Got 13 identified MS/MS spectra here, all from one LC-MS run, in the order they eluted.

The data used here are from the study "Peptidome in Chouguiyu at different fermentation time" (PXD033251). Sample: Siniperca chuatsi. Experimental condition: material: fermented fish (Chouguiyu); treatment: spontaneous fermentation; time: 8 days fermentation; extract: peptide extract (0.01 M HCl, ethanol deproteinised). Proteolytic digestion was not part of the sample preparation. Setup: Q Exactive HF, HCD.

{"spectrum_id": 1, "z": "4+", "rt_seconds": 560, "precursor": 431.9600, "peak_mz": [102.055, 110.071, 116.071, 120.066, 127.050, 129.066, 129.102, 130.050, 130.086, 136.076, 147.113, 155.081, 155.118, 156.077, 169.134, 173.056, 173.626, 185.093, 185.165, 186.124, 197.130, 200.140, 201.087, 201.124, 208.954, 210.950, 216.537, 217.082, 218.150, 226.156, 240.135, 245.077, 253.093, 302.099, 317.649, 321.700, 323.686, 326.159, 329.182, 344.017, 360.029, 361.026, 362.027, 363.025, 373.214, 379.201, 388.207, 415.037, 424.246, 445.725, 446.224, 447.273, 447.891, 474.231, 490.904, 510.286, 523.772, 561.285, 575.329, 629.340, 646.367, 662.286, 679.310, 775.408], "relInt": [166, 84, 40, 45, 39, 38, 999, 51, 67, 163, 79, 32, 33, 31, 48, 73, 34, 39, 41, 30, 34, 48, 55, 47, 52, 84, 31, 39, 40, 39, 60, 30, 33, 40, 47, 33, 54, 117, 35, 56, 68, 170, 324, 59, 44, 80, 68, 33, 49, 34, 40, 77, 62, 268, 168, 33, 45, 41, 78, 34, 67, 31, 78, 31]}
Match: GQKDSYVGDEAQSKRG - 0.90
Labelled peaks: 102.055 = immonium E, 136.076 = immonium Y, 302.099 = internal-GDE, 323.686 = y6²⁺, 379.201 = y7-H2O²⁺, 388.207 = y7²⁺, 445.725 = y8²⁺, 447.273 = y4, 474.231 = y9²⁺, 523.772 = y10²⁺, 575.329 = y5, 629.340 = y6-NH3, 646.367 = y6, 662.286 = b6-NH3, 679.310 = b6, 775.408 = y7

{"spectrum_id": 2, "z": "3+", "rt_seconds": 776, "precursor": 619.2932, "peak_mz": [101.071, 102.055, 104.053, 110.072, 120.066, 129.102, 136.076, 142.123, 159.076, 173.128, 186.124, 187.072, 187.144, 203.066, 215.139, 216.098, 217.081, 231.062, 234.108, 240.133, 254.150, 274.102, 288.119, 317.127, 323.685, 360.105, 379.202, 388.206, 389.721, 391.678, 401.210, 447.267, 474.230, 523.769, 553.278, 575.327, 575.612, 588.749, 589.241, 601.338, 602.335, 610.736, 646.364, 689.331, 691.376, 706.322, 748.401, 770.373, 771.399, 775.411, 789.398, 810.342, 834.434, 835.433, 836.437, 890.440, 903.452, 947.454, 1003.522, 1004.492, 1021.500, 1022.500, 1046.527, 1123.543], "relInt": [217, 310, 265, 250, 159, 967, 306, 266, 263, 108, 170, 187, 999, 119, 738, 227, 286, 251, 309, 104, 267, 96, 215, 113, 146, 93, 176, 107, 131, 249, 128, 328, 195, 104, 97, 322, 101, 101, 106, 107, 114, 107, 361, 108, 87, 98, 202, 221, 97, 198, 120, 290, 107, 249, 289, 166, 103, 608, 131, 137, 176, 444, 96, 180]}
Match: MGQKDSYVGDEAQSKRG - 0.99
Labelled peaks: 101.071 = immonium Q, 102.055 = immonium E, 104.053 = immonium M, 136.076 = immonium Y, 317.127 = b3, 323.685 = y6²⁺, 379.202 = y7-H2O²⁺, 388.206 = y7²⁺, 447.267 = y4, 474.230 = y9²⁺, 523.769 = y10²⁺, 575.327 = y5, 575.612 = y16³⁺, 646.364 = y6, 706.322 = y13²⁺, 770.373 = y14²⁺, 775.411 = y7, 810.342 = b7, 890.440 = y8, 947.454 = y9, 1046.527 = y10

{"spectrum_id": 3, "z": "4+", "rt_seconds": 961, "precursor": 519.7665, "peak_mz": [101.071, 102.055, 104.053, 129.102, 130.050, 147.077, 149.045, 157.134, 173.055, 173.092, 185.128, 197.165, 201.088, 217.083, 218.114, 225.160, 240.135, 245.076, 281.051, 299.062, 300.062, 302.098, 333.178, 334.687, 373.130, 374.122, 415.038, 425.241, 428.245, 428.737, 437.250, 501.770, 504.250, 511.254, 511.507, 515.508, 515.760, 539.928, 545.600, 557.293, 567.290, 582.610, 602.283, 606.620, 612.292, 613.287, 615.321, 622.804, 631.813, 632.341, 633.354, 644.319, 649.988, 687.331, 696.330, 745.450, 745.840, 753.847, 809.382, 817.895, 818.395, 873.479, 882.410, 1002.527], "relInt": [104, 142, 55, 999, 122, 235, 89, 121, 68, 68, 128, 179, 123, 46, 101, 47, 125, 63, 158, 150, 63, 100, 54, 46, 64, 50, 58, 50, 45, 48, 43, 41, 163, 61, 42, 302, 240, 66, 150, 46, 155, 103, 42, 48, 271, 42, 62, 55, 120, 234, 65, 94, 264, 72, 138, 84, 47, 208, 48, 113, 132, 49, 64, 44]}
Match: KLAEKDEEMEQIKRNSQ - 0.99
Labelled peaks: 101.071 = immonium Q, 102.055 = immonium E, 104.053 = immonium M, 130.050 = y1-NH3, 147.077 = y1, 157.134 = internal-LA-CO, 173.092 = internal-AE-CO, 185.128 = internal-LA, 201.088 = internal-AE, 217.083 = y2-NH3, 225.160 = b2-NH3, 245.076 = internal-DE, 334.687 = b6-NH3²⁺, 374.122 = internal-DEE, 425.241 = b4-NH3, 428.245 = y7-H2O²⁺, 428.737 = y7-NH3²⁺, 437.250 = y7²⁺, 501.770 = y8²⁺, 504.250 = y4, 515.508 = precursor-NH3⁴⁺, 515.760 = precursor-NH3⁴⁺+i, 545.600 = y13³⁺, 567.290 = y9²⁺, 602.283 = b10²⁺, 612.292 = y15³⁺, 615.321 = y5-NH3, 622.804 = y10-H2O²⁺, 631.813 = y10²⁺, 632.341 = y5, 649.988 = y16³⁺, 687.331 = y11-H2O²⁺, 696.330 = y11²⁺, 753.847 = y12²⁺, 809.382 = y13-NH3²⁺, 817.895 = y13²⁺, 818.395 = y13²⁺+i, 882.410 = y14²⁺, 1002.527 = y8

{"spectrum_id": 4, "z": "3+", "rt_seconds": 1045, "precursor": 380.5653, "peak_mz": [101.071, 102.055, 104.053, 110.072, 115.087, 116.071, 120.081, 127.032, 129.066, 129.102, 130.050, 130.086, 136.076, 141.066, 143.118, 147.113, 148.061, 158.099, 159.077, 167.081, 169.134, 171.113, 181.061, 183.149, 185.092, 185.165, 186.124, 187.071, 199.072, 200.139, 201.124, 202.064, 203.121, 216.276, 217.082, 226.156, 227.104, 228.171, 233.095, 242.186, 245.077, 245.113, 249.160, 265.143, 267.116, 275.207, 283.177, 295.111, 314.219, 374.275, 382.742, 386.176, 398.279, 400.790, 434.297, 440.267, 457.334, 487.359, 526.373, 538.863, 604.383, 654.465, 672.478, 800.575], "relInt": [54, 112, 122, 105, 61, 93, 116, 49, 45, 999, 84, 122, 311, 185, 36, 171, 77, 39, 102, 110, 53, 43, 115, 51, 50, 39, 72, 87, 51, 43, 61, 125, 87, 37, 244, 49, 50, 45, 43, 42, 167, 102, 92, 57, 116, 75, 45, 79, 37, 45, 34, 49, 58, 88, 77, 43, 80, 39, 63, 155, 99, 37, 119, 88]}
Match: GAAKAVGKVIPE - 0.90
Labelled peaks: 101.071 = a2, 102.055 = immonium E, 129.066 = b2, 130.050 = y1-H2O, 148.061 = y1, 227.104 = y2-H2O, 245.113 = y2, 382.742 = b9-H2O²⁺
Probable co-eluting peptide: ADEMYLKGKLVKK, charge 4, m/z 381.47; its peaks: 147.113 = y1, 187.071 = b2, 275.207 = y2, 374.275 = y3, 487.359 = y4, 672.478 = y6, 800.575 = y7

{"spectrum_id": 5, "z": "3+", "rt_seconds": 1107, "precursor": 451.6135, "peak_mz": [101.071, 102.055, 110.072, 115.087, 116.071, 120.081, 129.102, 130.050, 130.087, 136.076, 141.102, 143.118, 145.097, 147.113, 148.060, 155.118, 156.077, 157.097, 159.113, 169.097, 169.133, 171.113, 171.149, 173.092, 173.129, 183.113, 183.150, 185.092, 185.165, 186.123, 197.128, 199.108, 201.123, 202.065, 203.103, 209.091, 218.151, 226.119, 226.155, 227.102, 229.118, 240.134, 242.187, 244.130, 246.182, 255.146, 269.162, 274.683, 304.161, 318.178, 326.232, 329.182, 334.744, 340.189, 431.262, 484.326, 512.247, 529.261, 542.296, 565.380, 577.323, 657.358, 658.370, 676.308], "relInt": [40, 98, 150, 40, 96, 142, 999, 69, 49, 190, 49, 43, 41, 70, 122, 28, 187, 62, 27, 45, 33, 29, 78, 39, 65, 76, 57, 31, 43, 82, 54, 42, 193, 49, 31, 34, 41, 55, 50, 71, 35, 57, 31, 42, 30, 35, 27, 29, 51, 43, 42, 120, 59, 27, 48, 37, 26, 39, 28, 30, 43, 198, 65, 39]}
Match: KAVGKVIPELNGK - 0.90
Labelled peaks: 102.055 = immonium E, 129.102 = y1-H2O, 130.087 = y1-NH3, 141.102 = b3-H2O²⁺, 147.113 = y1, 183.113 = b2-NH3, 186.123 = y2-H2O, 318.178 = y3, 329.182 = y6²⁺, 431.262 = y4, 484.326 = b5, 542.296 = y5-H2O, 565.380 = b6-H2O, 657.358 = y6

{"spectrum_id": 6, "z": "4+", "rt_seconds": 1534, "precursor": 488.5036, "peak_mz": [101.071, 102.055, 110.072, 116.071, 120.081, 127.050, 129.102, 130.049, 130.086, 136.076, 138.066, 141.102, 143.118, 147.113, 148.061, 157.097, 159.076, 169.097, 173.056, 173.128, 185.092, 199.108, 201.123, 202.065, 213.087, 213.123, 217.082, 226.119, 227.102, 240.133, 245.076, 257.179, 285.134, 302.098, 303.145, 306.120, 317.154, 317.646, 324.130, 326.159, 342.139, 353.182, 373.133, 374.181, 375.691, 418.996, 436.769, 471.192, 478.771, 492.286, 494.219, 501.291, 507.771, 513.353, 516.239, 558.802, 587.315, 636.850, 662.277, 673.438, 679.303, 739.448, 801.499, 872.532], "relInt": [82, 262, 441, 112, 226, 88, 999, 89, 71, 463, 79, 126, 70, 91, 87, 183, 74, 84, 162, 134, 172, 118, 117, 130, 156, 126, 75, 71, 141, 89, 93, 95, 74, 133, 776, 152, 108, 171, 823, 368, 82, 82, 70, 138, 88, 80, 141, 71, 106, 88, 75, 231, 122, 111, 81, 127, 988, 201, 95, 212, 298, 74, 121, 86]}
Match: GQKDSYVGDEAQSKRGIL - 0.90
Labelled peaks: 101.071 = immonium Q, 102.055 = immonium E, 136.076 = immonium Y, 302.098 = internal-GDE, 373.133 = internal-GDEA, 436.769 = y8²⁺, 492.286 = y9-H2O²⁺, 501.291 = y9²⁺, 516.239 = b5, 558.802 = y10²⁺, 587.315 = y11²⁺, 636.850 = y12²⁺, 662.277 = b6-NH3, 673.438 = y6, 679.303 = b6, 801.499 = y7, 872.532 = y8

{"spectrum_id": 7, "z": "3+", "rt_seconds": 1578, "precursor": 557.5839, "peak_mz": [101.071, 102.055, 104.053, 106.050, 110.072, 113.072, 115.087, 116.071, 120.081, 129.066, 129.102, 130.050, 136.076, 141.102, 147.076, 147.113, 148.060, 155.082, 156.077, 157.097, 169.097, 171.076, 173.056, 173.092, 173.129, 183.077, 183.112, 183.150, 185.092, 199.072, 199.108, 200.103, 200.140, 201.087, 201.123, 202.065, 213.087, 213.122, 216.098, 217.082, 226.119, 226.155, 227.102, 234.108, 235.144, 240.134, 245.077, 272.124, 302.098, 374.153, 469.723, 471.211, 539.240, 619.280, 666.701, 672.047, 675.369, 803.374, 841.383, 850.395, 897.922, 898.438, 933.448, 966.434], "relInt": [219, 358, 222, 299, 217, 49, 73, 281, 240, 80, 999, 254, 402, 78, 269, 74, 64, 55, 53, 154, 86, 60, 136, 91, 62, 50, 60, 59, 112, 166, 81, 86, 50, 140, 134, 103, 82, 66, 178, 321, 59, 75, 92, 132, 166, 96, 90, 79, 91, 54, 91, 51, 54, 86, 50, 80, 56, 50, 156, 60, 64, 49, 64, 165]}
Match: VGMGQKDSYVGDEAQS - 0.90
Labelled peaks: 101.071 = immonium Q, 102.055 = immonium E, 104.053 = immonium M, 106.050 = y1, 129.102 = a2, 136.076 = immonium Y, 157.097 = b2, 216.098 = y2-H2O, 217.082 = y2-NH3, 234.108 = y2, 272.124 = internal-VGD, 302.098 = internal-GDE, 619.280 = b12²⁺, 803.374 = b8, 966.434 = b9

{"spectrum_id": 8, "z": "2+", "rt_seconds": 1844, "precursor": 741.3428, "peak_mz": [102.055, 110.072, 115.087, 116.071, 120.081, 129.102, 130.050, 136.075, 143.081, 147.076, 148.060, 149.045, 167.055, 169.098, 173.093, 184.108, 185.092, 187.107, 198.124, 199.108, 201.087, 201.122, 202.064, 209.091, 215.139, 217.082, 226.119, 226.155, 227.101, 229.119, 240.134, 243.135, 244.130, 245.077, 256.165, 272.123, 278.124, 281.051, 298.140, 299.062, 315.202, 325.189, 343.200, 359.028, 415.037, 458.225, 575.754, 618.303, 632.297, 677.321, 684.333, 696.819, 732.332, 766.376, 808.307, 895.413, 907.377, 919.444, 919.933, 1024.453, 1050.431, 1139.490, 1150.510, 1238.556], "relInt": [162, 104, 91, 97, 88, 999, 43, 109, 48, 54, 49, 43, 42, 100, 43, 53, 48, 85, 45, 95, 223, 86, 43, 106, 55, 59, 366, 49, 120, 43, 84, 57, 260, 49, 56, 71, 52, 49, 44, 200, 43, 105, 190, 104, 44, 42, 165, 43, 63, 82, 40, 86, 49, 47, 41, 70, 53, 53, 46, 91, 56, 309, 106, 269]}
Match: DKVDEERYDLEA - 0.99
Labelled peaks: 102.055 = immonium E, 136.075 = immonium Y, 201.087 = y2-H2O, 201.122 = internal-DL-CO, 215.139 = internal-LE-CO, 217.082 = internal-DE-CO, 226.119 = b2-H2O, 227.101 = b2-NH3, 229.119 = internal-DL, 243.135 = internal-LE, 244.130 = b2, 245.077 = internal-DE, 315.202 = a3, 325.189 = b3-H2O, 343.200 = b3, 458.225 = b4, 575.754 = b9²⁺, 632.297 = b10²⁺, 696.819 = b11²⁺, 732.332 = precursor-H2O²⁺, 766.376 = y6, 895.413 = y7, 1024.453 = y8, 1139.490 = y9, 1150.510 = b9, 1238.556 = y10

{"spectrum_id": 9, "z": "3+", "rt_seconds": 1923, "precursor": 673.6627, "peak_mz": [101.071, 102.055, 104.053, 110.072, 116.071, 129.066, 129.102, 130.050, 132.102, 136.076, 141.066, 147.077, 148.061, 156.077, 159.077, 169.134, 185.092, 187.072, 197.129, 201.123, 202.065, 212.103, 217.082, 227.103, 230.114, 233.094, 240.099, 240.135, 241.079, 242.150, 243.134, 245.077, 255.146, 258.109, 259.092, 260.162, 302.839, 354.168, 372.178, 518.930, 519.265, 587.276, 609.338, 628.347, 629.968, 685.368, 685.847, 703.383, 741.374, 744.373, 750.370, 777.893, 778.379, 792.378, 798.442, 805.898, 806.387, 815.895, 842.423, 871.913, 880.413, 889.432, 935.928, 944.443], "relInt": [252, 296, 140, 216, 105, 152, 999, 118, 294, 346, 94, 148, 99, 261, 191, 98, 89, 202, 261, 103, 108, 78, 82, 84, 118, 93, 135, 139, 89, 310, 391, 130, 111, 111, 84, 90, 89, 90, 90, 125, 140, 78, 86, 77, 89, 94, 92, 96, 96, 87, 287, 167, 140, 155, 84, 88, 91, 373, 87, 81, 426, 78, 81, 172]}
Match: GEVDRKLAEKDEEMEQI - 0.99
Labelled peaks: 101.071 = immonium Q, 102.055 = immonium E, 104.053 = immonium M, 132.102 = y1, 159.077 = a2, 187.072 = b2, 242.150 = y2-H2O, 243.134 = y2-NH3, 260.162 = y2, 372.178 = y3-NH3, 685.368 = b6, 685.847 = b12²⁺, 741.374 = b13-H2O²⁺, 750.370 = b13²⁺, 798.442 = b7, 815.895 = b14²⁺, 871.913 = b15-NH3²⁺, 880.413 = b15²⁺, 935.928 = b16-NH3²⁺, 944.443 = b16²⁺

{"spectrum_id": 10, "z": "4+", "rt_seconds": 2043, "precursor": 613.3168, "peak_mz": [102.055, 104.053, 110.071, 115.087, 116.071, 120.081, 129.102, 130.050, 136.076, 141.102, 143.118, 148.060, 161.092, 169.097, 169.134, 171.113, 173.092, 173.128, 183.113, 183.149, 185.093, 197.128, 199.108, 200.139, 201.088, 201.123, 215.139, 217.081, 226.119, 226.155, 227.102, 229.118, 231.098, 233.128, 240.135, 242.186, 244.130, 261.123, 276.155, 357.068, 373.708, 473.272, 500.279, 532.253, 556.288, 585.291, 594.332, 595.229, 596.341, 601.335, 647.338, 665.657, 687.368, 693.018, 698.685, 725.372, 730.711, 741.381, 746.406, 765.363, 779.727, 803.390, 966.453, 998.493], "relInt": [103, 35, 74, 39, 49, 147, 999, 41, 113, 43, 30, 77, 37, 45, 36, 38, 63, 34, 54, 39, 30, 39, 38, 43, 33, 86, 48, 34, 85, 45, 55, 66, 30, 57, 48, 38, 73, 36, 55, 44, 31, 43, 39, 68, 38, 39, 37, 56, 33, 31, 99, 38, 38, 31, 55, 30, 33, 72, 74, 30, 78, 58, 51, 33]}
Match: IDKVDEERYDLEAKVGKADKE - 0.99
Labelled peaks: 102.055 = immonium E, 130.050 = y1-H2O, 136.076 = immonium Y, 148.060 = y1, 201.123 = a2, 229.118 = b2, 276.155 = y2, 373.708 = y7²⁺, 473.272 = y9²⁺, 556.288 = y19⁴⁺, 594.332 = y11²⁺, 647.338 = y6, 665.657 = y17³⁺, 687.368 = b18³⁺, 698.685 = y18³⁺, 741.381 = y19³⁺, 746.406 = y7, 779.727 = y20³⁺

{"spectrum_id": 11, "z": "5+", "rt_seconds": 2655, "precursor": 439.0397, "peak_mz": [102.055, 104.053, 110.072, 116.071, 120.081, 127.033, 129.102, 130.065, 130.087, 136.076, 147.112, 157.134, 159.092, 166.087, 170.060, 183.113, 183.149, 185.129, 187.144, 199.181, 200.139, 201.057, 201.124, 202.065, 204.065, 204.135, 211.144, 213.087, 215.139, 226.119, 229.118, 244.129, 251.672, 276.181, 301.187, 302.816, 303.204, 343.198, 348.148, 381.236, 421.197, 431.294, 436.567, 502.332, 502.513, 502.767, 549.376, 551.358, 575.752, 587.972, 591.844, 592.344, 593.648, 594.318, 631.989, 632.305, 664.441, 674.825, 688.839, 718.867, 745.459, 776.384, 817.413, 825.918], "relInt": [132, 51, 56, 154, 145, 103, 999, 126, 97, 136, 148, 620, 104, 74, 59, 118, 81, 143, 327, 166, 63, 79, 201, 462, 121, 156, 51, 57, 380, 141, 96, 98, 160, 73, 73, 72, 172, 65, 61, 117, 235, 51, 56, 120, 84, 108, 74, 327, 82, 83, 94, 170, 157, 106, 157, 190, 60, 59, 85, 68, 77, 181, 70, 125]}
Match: ALIDKVDEERYDLEAKVGK - 0.99
Labelled peaks: 102.055 = immonium E, 129.102 = y1-H2O, 130.087 = y1-NH3, 136.076 = immonium Y, 147.112 = y1, 157.134 = a2, 185.129 = b2, 204.135 = y2, 251.672 = y5²⁺, 303.204 = y3, 343.198 = internal-DKV, 431.294 = y4, 436.567 = y11³⁺, 502.332 = y5, 502.767 = y9-H2O²⁺, 593.648 = y15³⁺, 631.989 = y16³⁺, 718.867 = y12²⁺, 776.384 = y13²⁺, 817.413 = y14-NH3²⁺, 825.918 = y14²⁺

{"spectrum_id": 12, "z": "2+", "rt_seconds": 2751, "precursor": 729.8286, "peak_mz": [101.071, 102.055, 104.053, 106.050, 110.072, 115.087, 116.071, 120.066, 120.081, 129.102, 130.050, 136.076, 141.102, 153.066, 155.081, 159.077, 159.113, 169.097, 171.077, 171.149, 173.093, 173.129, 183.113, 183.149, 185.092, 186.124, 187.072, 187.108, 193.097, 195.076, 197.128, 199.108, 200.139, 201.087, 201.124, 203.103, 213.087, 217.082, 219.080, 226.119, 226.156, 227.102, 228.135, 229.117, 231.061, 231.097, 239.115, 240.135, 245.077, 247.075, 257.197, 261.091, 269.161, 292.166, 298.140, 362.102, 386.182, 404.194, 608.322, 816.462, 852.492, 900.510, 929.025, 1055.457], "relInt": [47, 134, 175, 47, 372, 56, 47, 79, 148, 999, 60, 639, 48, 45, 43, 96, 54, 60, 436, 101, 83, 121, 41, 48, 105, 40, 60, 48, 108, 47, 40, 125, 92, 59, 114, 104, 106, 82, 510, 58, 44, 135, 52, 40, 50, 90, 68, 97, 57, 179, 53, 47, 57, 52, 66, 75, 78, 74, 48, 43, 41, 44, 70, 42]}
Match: DDMEKIWHHTF - 0.85
Labelled peaks: 102.055 = immonium E, 104.053 = immonium M, 110.072 = immonium H, 120.081 = immonium F, 231.061 = b2, 362.102 = b3, 386.182 = y3-H2O, 404.194 = y3, 1055.457 = b8

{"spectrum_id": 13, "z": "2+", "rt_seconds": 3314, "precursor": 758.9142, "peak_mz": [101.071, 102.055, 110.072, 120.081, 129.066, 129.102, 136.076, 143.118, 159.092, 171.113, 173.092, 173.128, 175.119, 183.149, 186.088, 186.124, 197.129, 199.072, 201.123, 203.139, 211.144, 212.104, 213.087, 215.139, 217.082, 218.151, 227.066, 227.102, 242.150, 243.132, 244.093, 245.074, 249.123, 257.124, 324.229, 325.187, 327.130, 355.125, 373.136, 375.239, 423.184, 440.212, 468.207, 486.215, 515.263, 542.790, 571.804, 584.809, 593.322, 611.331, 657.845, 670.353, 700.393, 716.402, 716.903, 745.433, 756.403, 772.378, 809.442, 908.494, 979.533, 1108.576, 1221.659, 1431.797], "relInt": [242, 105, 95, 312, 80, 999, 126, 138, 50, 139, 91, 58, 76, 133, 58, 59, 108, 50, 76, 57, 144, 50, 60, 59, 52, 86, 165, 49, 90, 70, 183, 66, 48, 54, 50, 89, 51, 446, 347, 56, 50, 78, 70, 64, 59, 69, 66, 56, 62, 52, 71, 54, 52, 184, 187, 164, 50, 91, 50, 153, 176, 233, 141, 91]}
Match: GIADRMQKEITALA - 0.90
Labelled peaks: 101.071 = immonium Q, 102.055 = immonium E, 143.118 = a2, 171.113 = b2, 203.139 = y2, 242.150 = b3, 515.263 = b9²⁺, 571.804 = b10²⁺, 657.845 = b12²⁺, 772.378 = b7
Probable co-eluting peptide: EDQIVAANPLLEAYGNAKTVR, charge 3, m/z 758.07; its peaks: 175.119 = y1, 373.136 = b3, 745.433 = y7, 908.494 = y8, 979.533 = y9, 1108.576 = y10, 1221.659 = y11, 1431.797 = y13